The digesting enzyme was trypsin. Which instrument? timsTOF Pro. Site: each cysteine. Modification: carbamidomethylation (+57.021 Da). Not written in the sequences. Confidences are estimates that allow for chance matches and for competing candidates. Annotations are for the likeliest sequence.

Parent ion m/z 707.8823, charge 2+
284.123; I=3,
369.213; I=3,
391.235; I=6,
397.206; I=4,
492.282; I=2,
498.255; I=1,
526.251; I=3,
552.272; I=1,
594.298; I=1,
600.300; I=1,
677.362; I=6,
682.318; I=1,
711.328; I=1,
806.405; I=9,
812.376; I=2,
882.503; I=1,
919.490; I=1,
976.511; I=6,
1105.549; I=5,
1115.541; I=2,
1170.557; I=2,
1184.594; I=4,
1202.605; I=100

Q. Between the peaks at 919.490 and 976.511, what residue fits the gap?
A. The interval measures 57.021 and matches glycine (G), residue mass 57.021.

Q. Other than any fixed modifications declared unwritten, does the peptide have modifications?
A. No, nothing to report.

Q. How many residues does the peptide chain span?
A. A total of 13 residues.

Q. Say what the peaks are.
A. y11 (1202.605) | y7 (806.405) | y3 (391.235) | y6 (677.362) | y9 (976.511) | y10 (1105.549) | internal-PEGI (397.206) | y11-H2O (1184.594) | internal-PEGIE (526.251) | internal-PEG (284.123) | y4 (492.282) | y8 (919.490)

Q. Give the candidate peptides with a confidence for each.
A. LVPEGIEGQTPFK
Assignment confidence: very high

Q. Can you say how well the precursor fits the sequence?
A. The calculated m/z comes out at 707.8825, for an error of -0.2 ppm.

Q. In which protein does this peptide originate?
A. Inosine-5'-monophosphate dehydrogenase (guaB, A0A0H3C768), residues 411 to 423.